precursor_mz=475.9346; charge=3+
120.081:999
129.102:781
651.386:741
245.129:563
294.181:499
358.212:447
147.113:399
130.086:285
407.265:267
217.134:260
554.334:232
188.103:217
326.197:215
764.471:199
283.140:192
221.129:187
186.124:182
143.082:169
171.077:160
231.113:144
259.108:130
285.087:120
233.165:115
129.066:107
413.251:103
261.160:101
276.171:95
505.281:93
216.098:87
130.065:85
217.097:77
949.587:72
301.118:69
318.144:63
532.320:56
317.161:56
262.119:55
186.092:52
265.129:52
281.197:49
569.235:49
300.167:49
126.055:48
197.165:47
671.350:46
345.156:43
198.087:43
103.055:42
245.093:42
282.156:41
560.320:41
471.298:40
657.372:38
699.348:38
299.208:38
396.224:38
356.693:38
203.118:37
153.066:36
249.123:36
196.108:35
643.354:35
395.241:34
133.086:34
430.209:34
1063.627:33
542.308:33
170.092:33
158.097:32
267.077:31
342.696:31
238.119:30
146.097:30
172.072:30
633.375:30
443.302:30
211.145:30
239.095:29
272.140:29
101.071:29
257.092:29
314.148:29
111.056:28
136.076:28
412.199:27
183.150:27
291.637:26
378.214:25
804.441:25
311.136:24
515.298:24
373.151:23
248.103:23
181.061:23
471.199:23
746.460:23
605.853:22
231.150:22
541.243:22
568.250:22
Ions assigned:
147.113 y1 +K
294.181 y2 +F
407.265 y3 +L
554.334 y4 +F
651.386 y5 +P
326.197 y5++
764.471 y6 +L
949.587 y8 +GK
1063.627 y9 +N
532.320 y9++
605.853 y10++ +F
216.098 b2 +NT
129.102 y1-H2O
130.086 y1-NH3
276.171 y2-H2O
198.087 b2-H2O
345.156 b3-H2O
188.103 a2
172.072 internal NG
183.150 internal LP-CO
186.124 internal GK
211.145 internal LP
217.134 internal PF-CO
221.129 internal TF-CO
231.113 internal TF-H2O
233.165 internal FL-CO
245.129 internal PF
249.123 internal TF
261.160 internal FL
262.119 internal FN
299.208 internal GKL
300.167 internal NGK
358.212 internal LPF
413.251 internal NGKL
471.298 internal LPFL
505.281 internal PFLF
120.081 imm. F
Possible peptides:
1. NTFNGKLPFLFK - almost certain
Modifications: none
Elemental formula: C70H104N16O16
Source protein: Mannose-6-phosphate isomerase (Mpi, Q924M7)
Precursor neutral mass: 1424.782 Da

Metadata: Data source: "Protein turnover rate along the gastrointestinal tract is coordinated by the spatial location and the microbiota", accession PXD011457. Material from Mus musculus was analysed. Epithelial cells were lysed in boiling SDS buffer, digested with LysC by FASP and fractionated by SAX into pH fractions. Mucus samples were prepared by FASP with guanidinium chloride. Analysis was by nanoLC-MS/MS on a Q Exactive. Acquired with HCD fragmentation.